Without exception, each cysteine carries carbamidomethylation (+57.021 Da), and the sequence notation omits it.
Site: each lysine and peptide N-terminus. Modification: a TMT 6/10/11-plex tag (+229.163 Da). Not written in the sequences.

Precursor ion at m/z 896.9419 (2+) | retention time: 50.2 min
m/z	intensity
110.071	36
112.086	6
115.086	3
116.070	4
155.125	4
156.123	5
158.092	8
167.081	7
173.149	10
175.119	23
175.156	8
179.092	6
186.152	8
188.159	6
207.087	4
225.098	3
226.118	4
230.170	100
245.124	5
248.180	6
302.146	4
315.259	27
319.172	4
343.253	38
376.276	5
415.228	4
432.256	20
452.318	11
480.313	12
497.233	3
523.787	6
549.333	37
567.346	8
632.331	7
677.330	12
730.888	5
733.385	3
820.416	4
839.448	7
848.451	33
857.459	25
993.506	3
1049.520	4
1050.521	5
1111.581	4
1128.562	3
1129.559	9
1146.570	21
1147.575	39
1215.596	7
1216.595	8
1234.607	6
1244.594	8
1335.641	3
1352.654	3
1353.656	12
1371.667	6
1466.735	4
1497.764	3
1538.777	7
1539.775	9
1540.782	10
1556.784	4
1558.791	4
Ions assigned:
175.119 y1 +R
319.172 y3 +GS
432.256 y4 +L
632.331 y6 +AE
733.385 y7 +T
820.416 y8 +S
1049.520 y11 +GAT
1146.570 y12 +P
343.253 b1 +L
480.313 b2 +H
158.092 y1-NH3
245.124 y2-NH3
302.146 y3-NH3
415.228 y4-NH3
1128.562 y12-H2O
1215.596 y13-H3PO4
1352.654 y14-H3PO4
549.333 b3-H3PO4
315.259 a1
452.318 a2
226.118 internal-PGA
110.071 H immonium
112.086 R-NH3 immonium
230.170 cleaved tag
1050.521 y11 M+1
1216.595 y13-H3PO4 M+1
Putative peptide: LHS[+79.9663]PGATSTAELGSR 0.99
Modifications: phosphorylation on S3
Elemental formula: C69[13C]4H123N21[15N]O28P
Calculated mass: 1791.8719 Da
Precursor error: -1.5 ppm
Share of listed intensity explained: 57%
Backbone bonds with an ion: 10 of 14
Protein: Centrosome-associated protein CEP250 (CEP250, Q9BV73)
Protein positions: 2227-2241
Precursor neutral mass: 1791.869 Da
Residues the ladder does not order: G5-T7, A10-E11, G13-S14

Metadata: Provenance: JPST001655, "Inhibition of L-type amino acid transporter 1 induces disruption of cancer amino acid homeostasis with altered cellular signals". Species sampled: Homo sapiens. The sample: material: biliary tract cancer cells; strain: KKU-100; time: 15 min; extract: Fe(III)-IMAC phosphopeptide enrichment. The digest was prepared with trypsin. Spectra were acquired on Q Exactive.